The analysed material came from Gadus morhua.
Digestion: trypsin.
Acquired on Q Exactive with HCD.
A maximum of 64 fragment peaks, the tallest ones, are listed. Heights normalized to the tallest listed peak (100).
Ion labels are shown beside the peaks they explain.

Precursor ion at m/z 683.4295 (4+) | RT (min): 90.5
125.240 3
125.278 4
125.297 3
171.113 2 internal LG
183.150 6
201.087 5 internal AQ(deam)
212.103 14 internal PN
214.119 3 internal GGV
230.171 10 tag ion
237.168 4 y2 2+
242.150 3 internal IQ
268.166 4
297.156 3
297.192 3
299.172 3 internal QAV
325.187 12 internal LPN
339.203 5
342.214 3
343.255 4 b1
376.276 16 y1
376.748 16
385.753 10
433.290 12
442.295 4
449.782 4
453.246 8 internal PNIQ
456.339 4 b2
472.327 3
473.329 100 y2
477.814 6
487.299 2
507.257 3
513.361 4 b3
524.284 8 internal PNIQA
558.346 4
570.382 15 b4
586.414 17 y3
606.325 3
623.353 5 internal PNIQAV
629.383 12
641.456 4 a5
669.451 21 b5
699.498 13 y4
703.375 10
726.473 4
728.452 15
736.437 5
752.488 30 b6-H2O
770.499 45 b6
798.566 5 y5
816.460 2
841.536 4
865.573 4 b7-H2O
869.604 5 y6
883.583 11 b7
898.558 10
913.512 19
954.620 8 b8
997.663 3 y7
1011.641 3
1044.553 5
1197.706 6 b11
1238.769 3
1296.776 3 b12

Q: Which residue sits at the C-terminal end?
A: It is lysine (K).

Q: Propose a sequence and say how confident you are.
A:
  (tmt)-LLGGVTIAQ(deam)GGVLPNIQAVLLPK(tmt), 90%

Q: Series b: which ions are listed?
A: b1, b2, b3, b4, b5, b6, b7, b8, b11 and b12.

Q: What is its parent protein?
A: Histone H2A (A0A8C5BE47), residues 118 to 140 (not unique: other genes encoding it, 12).

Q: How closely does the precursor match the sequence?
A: Since the calculated m/z is 683.4279, the error works out to +2.4 ppm.